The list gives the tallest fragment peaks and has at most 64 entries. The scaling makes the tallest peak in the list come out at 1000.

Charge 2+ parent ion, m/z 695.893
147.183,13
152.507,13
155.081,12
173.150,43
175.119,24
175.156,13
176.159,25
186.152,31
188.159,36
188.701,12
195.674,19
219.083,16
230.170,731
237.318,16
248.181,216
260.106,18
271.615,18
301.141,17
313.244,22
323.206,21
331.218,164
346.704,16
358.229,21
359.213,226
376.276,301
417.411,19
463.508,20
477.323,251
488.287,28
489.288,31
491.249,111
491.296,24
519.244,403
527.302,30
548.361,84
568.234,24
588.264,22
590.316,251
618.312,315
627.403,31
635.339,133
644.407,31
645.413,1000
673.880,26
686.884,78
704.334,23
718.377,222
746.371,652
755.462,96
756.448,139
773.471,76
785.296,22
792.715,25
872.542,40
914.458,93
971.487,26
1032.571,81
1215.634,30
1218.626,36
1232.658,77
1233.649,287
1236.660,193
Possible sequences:
#1 [+229.1629]-EC[+57.0215]VQPATK[+229.1629] | 99%
Modified residues: a TMT 6/10/11-plex tag on the N-terminus, carbamidomethylation on C2 and a TMT 6/10/11-plex tag on K8
Molecular formula: C54[13C]8H105N13[15N]2O18S
Calculated mass: 1389.7692 Da
Matched intensity: 76%
Precursor neutral mass: 1389.771 Da
Annotated peaks:
147.183,13 (n/a)
152.507,13 (n/a)
155.081,12 (n/a)
173.150,43 (n/a)
175.119,24 (n/a)
175.156,13 (n/a)
176.159,25 (n/a)
186.152,31 (n/a)
188.159,36 (n/a)
188.701,12 (n/a)
195.674,19 (n/a)
219.083,16 (n/a)
230.170,731 (whole tag)
237.318,16 (n/a)
248.181,216 (n/a)
260.106,18 (internal C[+57.0215]V)
271.615,18 (n/a)
301.141,17 (n/a)
313.244,22 (n/a)
323.206,21 (n/a)
331.218,164 (a1)
346.704,16 (n/a)
358.229,21 (n/a)
359.213,226 (b1)
376.276,301 (y1)
417.411,19 (n/a)
463.508,20 (n/a)
477.323,251 (y2)
488.287,28 (n/a)
489.288,31 (n/a)
491.249,111 (a2)
491.296,24 (n/a)
519.244,403 (b2)
527.302,30 (n/a)
548.361,84 (y3)
568.234,24 (n/a)
588.264,22 (n/a)
590.316,251 (a3)
618.312,315 (b3)
627.403,31 (y4-H2O)
635.339,133 (n/a)
644.407,31 (n/a)
645.413,1000 (y4)
673.880,26 (n/a)
686.884,78 (precursor-H2O++)
704.334,23 (n/a)
718.377,222 (a4)
746.371,652 (b4)
755.462,96 (y5-H2O)
756.448,139 (y5-NH3)
773.471,76 (y5)
785.296,22 (n/a)
792.715,25 (n/a)
872.542,40 (y6)
914.458,93 (b6)
971.487,26 (n/a)
1032.571,81 (y7)
1215.634,30 (n/a)
1218.626,36 (n/a)
1232.658,77 (n/a)
1233.649,287 (n/a)
1236.660,193 (n/a)

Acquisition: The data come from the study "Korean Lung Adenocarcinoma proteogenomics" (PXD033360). Taxon: Homo sapiens. Proteins were cut into peptides with trypsin. The mass spectrometer used was Q Exactive, with HCD as the fragmentation method.